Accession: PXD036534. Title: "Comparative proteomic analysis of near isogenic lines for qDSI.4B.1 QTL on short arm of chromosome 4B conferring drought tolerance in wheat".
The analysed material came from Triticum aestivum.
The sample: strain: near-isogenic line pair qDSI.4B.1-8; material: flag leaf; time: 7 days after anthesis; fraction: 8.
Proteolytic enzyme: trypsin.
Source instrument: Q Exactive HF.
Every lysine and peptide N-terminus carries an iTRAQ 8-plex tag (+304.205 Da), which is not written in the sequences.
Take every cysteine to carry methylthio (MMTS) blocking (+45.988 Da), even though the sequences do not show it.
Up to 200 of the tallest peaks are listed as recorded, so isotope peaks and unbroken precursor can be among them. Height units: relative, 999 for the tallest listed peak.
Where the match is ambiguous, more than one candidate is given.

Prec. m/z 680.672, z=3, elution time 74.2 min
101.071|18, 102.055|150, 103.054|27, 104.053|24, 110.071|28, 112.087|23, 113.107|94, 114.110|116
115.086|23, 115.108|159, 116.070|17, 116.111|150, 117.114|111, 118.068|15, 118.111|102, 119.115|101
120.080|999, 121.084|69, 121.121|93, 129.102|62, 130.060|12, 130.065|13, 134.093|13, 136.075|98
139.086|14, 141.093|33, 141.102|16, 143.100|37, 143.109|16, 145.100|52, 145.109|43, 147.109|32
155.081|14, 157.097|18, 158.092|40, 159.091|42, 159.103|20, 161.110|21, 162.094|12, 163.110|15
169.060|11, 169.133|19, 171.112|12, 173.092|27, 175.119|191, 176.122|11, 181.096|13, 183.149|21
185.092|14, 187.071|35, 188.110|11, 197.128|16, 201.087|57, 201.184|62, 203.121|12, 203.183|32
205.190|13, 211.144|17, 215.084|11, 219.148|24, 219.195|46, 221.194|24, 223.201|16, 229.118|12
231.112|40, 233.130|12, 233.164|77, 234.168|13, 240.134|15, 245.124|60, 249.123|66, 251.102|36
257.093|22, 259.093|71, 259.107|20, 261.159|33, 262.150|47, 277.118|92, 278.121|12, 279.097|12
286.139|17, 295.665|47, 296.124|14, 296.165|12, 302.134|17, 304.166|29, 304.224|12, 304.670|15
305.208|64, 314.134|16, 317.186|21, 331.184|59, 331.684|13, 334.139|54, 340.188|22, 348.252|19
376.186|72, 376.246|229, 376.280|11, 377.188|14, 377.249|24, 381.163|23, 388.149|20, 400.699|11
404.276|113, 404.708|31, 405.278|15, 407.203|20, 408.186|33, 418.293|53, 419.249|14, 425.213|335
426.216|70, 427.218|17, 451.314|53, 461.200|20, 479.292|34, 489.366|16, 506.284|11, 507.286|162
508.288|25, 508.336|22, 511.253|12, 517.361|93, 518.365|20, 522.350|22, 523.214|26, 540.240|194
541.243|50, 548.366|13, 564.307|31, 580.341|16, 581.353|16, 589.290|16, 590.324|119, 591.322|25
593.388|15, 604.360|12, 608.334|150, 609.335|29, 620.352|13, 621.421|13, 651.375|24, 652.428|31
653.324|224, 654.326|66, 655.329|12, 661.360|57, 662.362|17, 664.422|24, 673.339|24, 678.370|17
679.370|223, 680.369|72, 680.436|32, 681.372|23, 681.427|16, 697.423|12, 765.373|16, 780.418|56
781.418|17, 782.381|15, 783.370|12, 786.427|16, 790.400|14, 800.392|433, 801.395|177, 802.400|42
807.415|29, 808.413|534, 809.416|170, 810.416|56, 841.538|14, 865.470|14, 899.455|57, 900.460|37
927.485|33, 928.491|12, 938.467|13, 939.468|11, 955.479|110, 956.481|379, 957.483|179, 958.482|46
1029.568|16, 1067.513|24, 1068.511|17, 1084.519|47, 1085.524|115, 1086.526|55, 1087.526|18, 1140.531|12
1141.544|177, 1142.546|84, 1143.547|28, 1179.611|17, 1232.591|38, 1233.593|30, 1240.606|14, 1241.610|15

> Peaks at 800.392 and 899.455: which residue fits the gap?
The gap amounts to 99.063; the matching residue is valine (V) at residue mass 99.068.

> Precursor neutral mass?
It comes to 2038.994 Da, via (m/z − 1.00728) × 3.

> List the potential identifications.
AMTAEFEGVFLDYSR
Posterior probability: 99%
Also possible: none in contention

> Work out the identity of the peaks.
{"175.119": "y1", "262.150": "y2", "425.213": "y3", "540.240": "y4", "653.324": "y5", "800.392": "y6", "400.699": "y6^2+", "899.455": "y7", "956.481": "y8", "1085.524": "y9", "1232.591": "y10", "376.246": "b1", "507.286": "b2", "608.334": "b3", "808.413": "b5", "955.479": "b6", "1084.519": "b7", "1141.544": "b8", "1240.606": "b9", "158.092": "y1-17", "245.124": "y2-17", "407.203": "y3-18", "408.186": "y3-17", "523.214": "y4-17", "782.381": "y6-18", "783.370": "y6-17", "938.467": "y8-18", "1067.513": "y9-18", "590.324": "b3-18", "661.360": "b4-18", "790.400": "b5-18", "348.252": "a1", "479.292": "a2", "580.341": "a3", "780.418": "a5", "927.485": "a6", "129.102": "int(GV-28)", "155.081": "int(TA-18)", "157.097": "int(GV)", "169.060": "int(EG-18)", "173.092": "int(TA)", "187.071": "int(EG)", "201.087": "int(AE)", "229.118": "int(LD)", "233.164": "int(FL-28)", "249.123": "int(EF-28)", "251.102": "int(YS)", "259.107": "int(EF-18)", "261.159": "int(FL)", "277.118": "int(EF)", "279.097": "int(DY)", "286.139": "int(EGV)", "302.134": "int(TAE)", "304.166": "int(GVF)", "334.139": "int(FEG)", "376.186": "int(FLD)", "102.055": "immonium E", "104.053": "immonium M", "112.087": "immonium R-17", "136.075": "immonium Y", "113.107": "reporter", "114.110": "reporter", "115.108": "reporter", "116.111": "reporter", "117.114": "reporter", "118.111": "reporter", "119.115": "reporter", "121.121": "reporter", "176.122": "y1 iso1", "234.168": "int(FL-28) iso1", "278.121": "int(EF) iso1", "377.188": "int(FLD) iso1", "377.249": "b1 iso1", "426.216": "y3 iso1", "427.218": "y3 iso2", "508.288": "b2 iso1", "541.243": "y4 iso1", "591.322": "b3-18 iso1", "609.335": "b3 iso1", "654.326": "y5 iso1", "655.329": "y5 iso2", "662.362": "b4-18 iso1", "781.418": "a5 iso1", "801.395": "y6 iso1", "802.400": "y6 iso2", "809.416": "b5 iso1", "810.416": "b5 iso2", "900.460": "y7 iso1", "928.491": "a6 iso1", "939.468": "y8-18 iso1", "957.483": "y8 iso1", "958.482": "y8 iso2", "1068.511": "y9-18 iso1", "1086.526": "y9 iso1", "1087.526": "y9 iso2", "1142.546": "b8 iso1", "1143.547": "b8 iso2", "1233.593": "y10 iso1", "1241.610": "b9 iso1"}

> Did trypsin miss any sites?
Zero missed sites.

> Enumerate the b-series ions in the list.
b1, b2, b3, b5, b6, b7, b8 and b9.

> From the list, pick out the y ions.
y1, y2, y3, y4, y5, y6, y7, y8, y9 and y10.

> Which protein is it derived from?
Glucose-6-phosphate isomerase (LOC123187500, A0A3B5XU98), residues 40 to 54; it is shared, with other genes numbering 2.